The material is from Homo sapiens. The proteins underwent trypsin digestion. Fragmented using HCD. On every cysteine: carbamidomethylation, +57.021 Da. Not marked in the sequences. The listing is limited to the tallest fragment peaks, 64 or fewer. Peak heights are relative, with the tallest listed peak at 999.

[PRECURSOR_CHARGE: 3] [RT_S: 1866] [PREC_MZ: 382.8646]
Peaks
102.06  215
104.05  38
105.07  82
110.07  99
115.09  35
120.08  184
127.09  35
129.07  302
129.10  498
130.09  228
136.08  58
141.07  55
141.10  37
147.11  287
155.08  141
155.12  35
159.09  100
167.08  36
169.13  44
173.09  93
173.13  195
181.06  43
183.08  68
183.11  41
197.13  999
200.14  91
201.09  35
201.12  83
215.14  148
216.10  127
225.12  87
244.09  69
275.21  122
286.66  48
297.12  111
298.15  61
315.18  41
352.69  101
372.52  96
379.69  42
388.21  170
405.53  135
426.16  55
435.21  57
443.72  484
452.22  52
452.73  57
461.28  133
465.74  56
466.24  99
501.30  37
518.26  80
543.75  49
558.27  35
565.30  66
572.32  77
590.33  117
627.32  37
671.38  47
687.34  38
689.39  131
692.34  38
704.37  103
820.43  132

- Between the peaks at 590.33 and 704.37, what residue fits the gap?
  A gap of 114.04 fits asparagine (N), residue mass 114.04.

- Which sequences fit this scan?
  - EIEANEWKK, probability 99%

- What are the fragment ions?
  102.06	a1
129.10	y1-H2O
130.09	y1-NH3
147.11	y1
159.09	W immonium
215.14	a2
225.12	b2-H2O
275.21	y2
286.66	y4-H2O^2
352.69	y5^2
379.69	y6-NH3^2
388.21	y6^2
443.72	y7-H2O^2
452.73	y7^2
461.28	y3
558.27	int. NEWK
572.32	y4-H2O
590.33	y4
687.34	y5-NH3
704.37	y5

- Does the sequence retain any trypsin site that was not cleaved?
  1 found, after K8.

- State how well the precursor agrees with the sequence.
  Calculated m/z 382.8645 implies an error of +0.2 ppm.